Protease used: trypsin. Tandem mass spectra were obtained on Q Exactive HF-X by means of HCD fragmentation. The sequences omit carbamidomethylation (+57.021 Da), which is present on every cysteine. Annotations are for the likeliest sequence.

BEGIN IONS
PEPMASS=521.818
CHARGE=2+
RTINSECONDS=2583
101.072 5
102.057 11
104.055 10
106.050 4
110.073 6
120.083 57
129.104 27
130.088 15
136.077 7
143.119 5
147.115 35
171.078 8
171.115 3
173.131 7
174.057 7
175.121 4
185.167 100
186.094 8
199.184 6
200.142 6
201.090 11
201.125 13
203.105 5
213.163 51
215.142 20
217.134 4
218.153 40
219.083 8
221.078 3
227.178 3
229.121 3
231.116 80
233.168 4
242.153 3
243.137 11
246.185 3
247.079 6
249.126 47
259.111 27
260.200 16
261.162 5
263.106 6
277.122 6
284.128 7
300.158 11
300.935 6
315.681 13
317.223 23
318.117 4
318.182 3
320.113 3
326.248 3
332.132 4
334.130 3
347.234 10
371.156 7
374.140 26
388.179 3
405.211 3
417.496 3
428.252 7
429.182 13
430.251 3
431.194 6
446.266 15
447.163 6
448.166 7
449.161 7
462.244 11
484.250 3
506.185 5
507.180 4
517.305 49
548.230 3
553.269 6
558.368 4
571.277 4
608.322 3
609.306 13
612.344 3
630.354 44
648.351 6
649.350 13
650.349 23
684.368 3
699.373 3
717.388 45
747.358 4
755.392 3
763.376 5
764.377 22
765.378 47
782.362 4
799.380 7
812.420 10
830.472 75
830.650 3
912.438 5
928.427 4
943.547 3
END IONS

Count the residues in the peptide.
The peptide is 10 residues long.

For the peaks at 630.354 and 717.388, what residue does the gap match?
The peaks are 87.034 apart, matching serine (S) with residue mass 87.032.

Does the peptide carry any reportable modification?
Negative.

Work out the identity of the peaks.
a2 = 185.167, y8 = 830.472, b2 = 213.163, y7 = 717.388, y6 = 630.354, y1 = 147.115, y1-H2O = 129.104, y2 = 260.200, y1-NH3 = 130.088, y6(2+) = 315.681, y3 = 347.234, int(PAD) = 284.128, y6-H2O = 612.344, b3 = 326.248, int(PADSL) = 484.250, y7-H2O = 699.373

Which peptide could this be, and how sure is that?
1. VIISPADSLK (0.99)
Another precursor seems to contribute: EFDMAEVAK (2+), giving y2 = 218.153, b2 = 277.122, y3 = 317.223, y4 = 446.266, y5 = 517.305, y6 = 648.351, y7 = 763.376